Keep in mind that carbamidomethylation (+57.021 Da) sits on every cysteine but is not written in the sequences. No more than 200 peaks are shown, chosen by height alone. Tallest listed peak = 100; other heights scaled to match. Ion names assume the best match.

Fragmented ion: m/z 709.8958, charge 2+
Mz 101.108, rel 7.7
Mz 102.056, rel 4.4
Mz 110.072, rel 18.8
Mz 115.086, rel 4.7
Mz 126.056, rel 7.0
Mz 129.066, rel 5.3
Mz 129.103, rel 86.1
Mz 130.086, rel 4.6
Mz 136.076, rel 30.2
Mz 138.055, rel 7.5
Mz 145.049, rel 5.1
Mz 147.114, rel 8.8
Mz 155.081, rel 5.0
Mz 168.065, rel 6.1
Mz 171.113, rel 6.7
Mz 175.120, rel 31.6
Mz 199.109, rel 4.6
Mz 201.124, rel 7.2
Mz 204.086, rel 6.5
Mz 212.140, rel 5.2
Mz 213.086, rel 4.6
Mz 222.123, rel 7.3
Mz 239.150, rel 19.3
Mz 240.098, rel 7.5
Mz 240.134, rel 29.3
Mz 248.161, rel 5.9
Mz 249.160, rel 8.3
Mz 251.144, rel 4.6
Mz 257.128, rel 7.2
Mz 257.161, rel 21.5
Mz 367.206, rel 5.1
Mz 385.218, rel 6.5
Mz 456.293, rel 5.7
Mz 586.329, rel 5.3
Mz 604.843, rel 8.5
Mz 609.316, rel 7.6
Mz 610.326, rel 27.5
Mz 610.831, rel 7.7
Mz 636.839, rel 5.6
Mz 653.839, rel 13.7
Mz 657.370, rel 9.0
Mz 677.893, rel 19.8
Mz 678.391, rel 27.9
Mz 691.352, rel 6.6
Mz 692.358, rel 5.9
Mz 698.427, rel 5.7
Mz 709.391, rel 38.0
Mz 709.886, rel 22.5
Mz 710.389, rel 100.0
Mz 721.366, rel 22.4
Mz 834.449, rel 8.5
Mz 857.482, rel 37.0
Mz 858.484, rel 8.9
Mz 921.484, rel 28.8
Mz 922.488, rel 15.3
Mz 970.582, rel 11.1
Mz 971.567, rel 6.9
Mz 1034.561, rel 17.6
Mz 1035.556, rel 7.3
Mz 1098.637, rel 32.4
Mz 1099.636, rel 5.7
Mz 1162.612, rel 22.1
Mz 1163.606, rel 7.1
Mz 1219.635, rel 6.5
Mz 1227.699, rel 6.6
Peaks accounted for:
175.120  y1 +R
721.366  y6
834.449  y7 +L
921.484  y8 +S
1034.561  y9 +I
1162.612  y10 +Q
257.161  b2 +KQ
385.218  b3 +Q
698.427  b6 +ISL
586.329  y5-CH4SO
657.370  y6-CH4SO
857.482  y8-CH4SO
636.839  y11-H2O++
239.150  b2-H2O
240.134  b2-NH3
367.206  b3-H2O
101.108  a1
677.893  p-CH4SO++
678.391  p-CH4SO++ iso1
858.484  y8-CH4SO iso1
922.488  y8 iso1
1035.556  y9 iso1
1163.606  y10 iso1
Top hit: KQQISLATQM(ox)VR, probability 99%
Mods: oxidation on M10 | Theoretical neutral mass: 1417.7711 Da | From protein: T-complex protein 1 subunit epsilon (Cct5, P80316) | Position in protein: 514-525 | Taxon: Mus musculus | Neutral mass: 1417.777 Da | Order taken from the database: K1-Q2, A7-V11

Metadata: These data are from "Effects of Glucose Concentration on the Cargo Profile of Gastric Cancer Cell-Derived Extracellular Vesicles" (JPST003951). The material is from Mus musculus. Experimental condition: strain: GAN-KP gastric cancer cells; material: extracellular vesicles from conditioned medium. The proteins had been digested by trypsin. MS/MS acquired on Q Exactive.